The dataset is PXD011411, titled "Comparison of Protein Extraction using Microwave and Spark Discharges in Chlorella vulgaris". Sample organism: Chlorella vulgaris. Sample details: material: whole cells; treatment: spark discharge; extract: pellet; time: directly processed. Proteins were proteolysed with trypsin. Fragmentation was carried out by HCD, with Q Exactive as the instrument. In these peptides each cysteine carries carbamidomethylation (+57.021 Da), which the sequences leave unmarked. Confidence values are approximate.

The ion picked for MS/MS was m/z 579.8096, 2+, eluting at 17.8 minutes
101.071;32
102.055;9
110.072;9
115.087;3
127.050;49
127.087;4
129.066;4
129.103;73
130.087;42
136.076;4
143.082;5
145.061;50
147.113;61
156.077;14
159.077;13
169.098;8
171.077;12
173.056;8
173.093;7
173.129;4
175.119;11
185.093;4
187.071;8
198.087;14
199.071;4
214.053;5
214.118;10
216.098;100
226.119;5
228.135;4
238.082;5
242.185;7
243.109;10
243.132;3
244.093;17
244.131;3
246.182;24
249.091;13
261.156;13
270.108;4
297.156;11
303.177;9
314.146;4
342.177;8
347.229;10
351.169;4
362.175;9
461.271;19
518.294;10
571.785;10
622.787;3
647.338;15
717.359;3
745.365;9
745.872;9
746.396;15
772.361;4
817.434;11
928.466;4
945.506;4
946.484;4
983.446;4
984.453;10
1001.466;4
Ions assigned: 129.103: y1-H2O, 147.113: y1, 130.087: y1-NH3, 101.071: imm(Q), 461.271: y4, 746.396: y7, 647.338: y6, 261.156: y2, 817.434: y8, 214.118: b2, 518.294: y5, 102.055: imm(E), 342.177: b3, 314.146: internal NQA, 945.506: y9, 928.466: y9-NH3, 244.131: y2-NH3
First choice: VNQAVEGTVNK (99%)
Modifications: none | Elemental formula: C48H83N15O18 | Monoisotopic mass: 1157.6041 Da | Precursor error: +0.5 ppm | Matched intensity: 38% | Bonds covered: 8 of 10 | Protein's organism: Chlorella vulgaris | Measured neutral mass: 1157.605 Da | Stretches of unproven order: V1-N2, T8-V9